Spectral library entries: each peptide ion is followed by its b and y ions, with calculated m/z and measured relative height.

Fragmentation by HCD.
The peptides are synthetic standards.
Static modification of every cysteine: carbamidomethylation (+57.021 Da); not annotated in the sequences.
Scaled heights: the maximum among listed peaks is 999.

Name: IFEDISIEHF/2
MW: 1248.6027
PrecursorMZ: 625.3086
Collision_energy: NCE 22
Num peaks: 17
166.09 20 y1+
261.16 490 b2+
303.15 60 y2+
390.20 100 b3+
432.19 70 y3+
495.23 20 y8++
505.23 160 b4+
542.77 30 b9++
545.27 80 y4+
568.77 140 y9++
618.31 90 b5+
632.30 390 y5+
705.35 30 b6+
745.39 130 y6+
860.41 320 y7+
989.46 999 y8+
1136.53 280 y9+

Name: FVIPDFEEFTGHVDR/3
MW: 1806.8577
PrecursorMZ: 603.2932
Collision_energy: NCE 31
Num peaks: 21
175.12 170 y1+
247.14 999 b2+
263.64 10 y4++
290.15 90 y2+
342.67 10 y6++
360.23 60 b3+
389.21 100 y3+
480.73 50 y8++
526.27 80 y4+
545.25 50 y9++
583.29 280 y5+
618.79 190 y10++
684.34 360 y6+
724.83 949 y12++
781.37 130 y13++
831.41 340 y7+
960.45 370 y8+
1089.50 200 y9+
1236.56 160 y10+
1351.59 120 y11+
1448.64 20 y12+

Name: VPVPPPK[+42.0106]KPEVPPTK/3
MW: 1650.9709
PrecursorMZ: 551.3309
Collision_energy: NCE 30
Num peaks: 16
147.11 30 y1+
197.13 270 b2+
296.20 70 b3+
345.21 10 y3+
384.22 20 y7++
442.27 100 y4+
541.33 20 y5+
581.85 110 y10++
630.37 400 y11++
678.90 999 y12++
728.43 90 y13++
757.46 10 b7+
767.43 60 y7+
776.96 10 y14++
1162.68 30 y10+
1259.74 30 y11+

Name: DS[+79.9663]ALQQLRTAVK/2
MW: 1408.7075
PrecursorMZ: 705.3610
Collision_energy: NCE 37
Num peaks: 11
147.11 999 y1+
246.18 140 y2+
317.22 60 y3+
354.07 80 b3+
418.27 50 y4+
472.29 80 y8++
528.83 60 y9++
574.37 210 y5+
815.51 639 y7+
943.57 739 y8+
1056.65 320 y9+

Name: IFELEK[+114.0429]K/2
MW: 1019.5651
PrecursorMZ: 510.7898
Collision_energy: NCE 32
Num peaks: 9
147.11 669 y1+
261.16 559 b2+
389.25 410 y2+
390.20 180 b3+
454.25 160 y6++
518.29 300 y3+
631.38 609 y4+
760.42 999 y5+
907.49 619 y6+

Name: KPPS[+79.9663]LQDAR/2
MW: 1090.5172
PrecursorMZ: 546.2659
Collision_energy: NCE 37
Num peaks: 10
175.12 120 y1+
226.15 170 b2+
246.16 999 y2+
361.18 40 y3+
433.69 70 y7++
482.22 470 y8++
489.24 80 y4+
602.33 130 y5+
846.38 30 b7+
963.43 20 y8+

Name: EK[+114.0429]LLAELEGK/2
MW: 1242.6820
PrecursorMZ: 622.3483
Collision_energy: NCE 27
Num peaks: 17
147.11 40 y1+
204.13 350 y2+
333.18 200 y3+
372.19 220 b2+
446.26 280 y4+
485.27 160 b3+
557.83 100 y9++
575.30 330 y5+
598.36 50 b4+
646.34 779 y6+
669.39 50 b5+
759.42 729 y7+
798.44 40 b6+
872.51 999 y8+
911.52 40 b7+
1040.56 60 b8+
1097.58 20 b9+

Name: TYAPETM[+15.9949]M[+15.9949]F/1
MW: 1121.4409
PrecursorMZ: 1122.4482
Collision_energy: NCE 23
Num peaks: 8
313.12 10 y2+
460.16 60 y3+
561.20 100 y4+
663.30 10 b6+
787.30 999 y6+
810.33 70 b7+
858.34 320 y7+
957.37 70 b8+

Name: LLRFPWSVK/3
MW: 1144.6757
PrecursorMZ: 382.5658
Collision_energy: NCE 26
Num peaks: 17
147.11 200 y1+
192.14 10 b3++
227.18 20 b2+
246.18 70 y2+
265.68 30 b4++
308.68 40 y5++
314.20 70 b5++
333.21 210 y3+
383.28 90 b3+
407.24 20 b6++
460.26 340 y7++
516.80 999 y8++
519.29 120 y4+
530.34 180 b4+
616.35 60 y5+
763.41 20 y6+
900.51 20 b7+

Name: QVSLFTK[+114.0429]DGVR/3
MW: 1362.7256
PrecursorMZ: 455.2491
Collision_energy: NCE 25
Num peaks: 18
175.12 120 y1+
228.13 90 b2+
274.19 20 y2+
331.21 440 y3+
344.69 320 y5++
395.21 609 y6++
428.25 40 b4+
446.24 999 y4+
468.75 809 y7++
525.29 140 y8++
568.81 290 y9++
575.32 70 b5+
618.34 30 y10++
676.37 40 b6+
688.37 330 y5+
789.42 310 y6+
936.49 210 y7+
1136.61 20 y9+

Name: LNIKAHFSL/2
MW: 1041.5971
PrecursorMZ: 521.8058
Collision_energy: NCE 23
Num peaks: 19
132.10 240 y1+
219.13 250 y2+
228.13 549 b2+
339.21 60 b6++
341.22 150 b3+
366.20 180 y3+
408.24 50 y7++
412.74 360 b7++
456.26 999 b8++
465.26 569 y8++
503.26 70 y4+
540.35 70 b5+
574.30 110 y5+
677.41 360 b6+
702.39 340 y6+
815.48 400 y7+
824.48 230 b7+
911.51 90 b8+
929.52 110 y8+